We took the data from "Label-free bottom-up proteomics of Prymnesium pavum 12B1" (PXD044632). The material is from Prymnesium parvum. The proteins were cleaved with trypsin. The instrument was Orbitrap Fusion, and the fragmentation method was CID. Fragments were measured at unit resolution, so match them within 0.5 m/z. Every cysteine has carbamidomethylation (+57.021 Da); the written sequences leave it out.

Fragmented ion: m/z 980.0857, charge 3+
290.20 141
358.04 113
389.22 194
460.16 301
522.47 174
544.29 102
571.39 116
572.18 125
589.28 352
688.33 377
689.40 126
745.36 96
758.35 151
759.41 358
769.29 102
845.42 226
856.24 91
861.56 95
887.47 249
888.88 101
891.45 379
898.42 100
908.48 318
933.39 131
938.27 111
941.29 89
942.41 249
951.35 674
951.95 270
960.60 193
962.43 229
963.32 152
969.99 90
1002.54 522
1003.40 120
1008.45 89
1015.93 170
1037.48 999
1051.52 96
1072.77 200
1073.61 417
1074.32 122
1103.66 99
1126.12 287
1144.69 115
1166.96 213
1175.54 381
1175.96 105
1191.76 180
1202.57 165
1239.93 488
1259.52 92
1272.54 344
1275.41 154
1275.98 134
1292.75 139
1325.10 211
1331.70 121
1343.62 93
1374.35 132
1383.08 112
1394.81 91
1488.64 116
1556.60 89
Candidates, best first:
* RSSNVNSYEPDEGDEDAADQAVEAVDR | almost certain, 99%
Modifications: none
Error: -4.9 ppm
Share of listed intensity explained: 66%
Cleavages seen: 16 of 26
From protein: Uncharacterized protein (AB1Y20_009234, A0AB34K3T3)
Protein positions: 107-133
Species: Prymnesium parvum
Neutral mass: 2937.235 Da
Order not shown by the fragments: R1-V5, N6-S7, P10-D11, E12-E15, D26-R27
Peak identities: 290.20: y2; 389.22: y3; 460.16: y4; 544.29: b5; 571.39: y5-H2O; 589.28: y5; 688.33: y6; 689.40: y6 iso1; 745.36: b7; 759.41: y7; 845.42: y16²⁺; 887.47: y8; 888.88: b16-H2O²⁺; 891.45: b8-NH3; 908.48: b8; 933.39: b17²⁺; 942.41: y18-H2O²⁺; 951.35: y18²⁺; 1002.54: y9; 1003.40: y9 iso1; 1015.93: y19²⁺; 1037.48: b9; 1073.61: y10; 1126.12: b21²⁺; 1144.69: y11; 1166.96: b22-NH3²⁺ or b22-H2O²⁺; 1175.54: b22²⁺; 1239.93: b23²⁺; 1259.52: y12; 1275.41: b24²⁺; 1325.10: b25²⁺